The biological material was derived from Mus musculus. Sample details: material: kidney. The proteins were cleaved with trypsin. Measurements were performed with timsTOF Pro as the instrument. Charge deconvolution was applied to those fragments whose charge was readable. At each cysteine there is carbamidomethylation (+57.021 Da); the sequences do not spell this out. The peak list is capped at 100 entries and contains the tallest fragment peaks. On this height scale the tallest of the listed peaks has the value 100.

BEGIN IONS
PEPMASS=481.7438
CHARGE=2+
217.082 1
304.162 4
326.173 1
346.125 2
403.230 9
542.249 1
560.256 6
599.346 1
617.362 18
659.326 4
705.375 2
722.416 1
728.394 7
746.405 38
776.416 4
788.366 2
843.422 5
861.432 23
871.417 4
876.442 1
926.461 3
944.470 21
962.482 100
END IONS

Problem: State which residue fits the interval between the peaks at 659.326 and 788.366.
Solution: The gap is 129.040, which matches glutamate (E), residue mass 129.043.

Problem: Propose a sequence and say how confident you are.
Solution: TDEK[+86.0368]VER
Estimated confidence: 90%

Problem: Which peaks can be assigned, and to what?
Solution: [(304.162, "y2"), (403.230, "y3"), (617.362, "y4"), (746.405, "y5"), (861.432, "y6"), (217.082, "b2"), (346.125, "b3"), (560.256, "b4"), (659.326, "b5"), (788.366, "b6"), (599.346, "y4-H2O"), (728.394, "y5-H2O"), (843.422, "y6-H2O"), (542.249, "b4-H2O"), (962.482, "parent")]

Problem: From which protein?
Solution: Microsomal glutathione S-transferase 1 (Mgst1, Q91VS7), residues 65 to 71.

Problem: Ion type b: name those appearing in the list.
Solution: b2, b3, b4, b5 and b6.